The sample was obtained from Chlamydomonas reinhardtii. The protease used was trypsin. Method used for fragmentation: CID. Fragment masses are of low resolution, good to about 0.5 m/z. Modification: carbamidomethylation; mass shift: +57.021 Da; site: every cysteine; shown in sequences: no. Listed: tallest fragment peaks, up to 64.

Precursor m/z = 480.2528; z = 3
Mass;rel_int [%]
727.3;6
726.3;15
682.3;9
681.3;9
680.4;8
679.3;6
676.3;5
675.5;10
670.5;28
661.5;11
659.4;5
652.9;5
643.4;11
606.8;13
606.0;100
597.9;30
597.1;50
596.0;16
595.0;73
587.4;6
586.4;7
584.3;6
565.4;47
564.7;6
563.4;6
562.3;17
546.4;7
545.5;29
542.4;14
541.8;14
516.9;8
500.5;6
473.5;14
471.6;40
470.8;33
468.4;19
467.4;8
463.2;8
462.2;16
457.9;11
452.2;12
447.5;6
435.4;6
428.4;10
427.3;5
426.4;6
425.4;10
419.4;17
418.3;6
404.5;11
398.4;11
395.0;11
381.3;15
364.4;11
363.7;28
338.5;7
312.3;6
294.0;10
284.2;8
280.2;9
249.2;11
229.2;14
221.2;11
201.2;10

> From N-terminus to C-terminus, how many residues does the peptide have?
Its length is 12 residues.

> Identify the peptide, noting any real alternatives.
VEQNLEPGHFIR
Match confidence: firm, 99%

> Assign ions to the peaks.
y3 435.4 | y6 726.3 | y6^2 363.7 | y7^2 428.4 | y9^2 541.8 | y10^2 606.0 | y11^2 670.5 | b2 229.2 | b5 584.3 | y3-NH3 418.3 | y6+i 727.3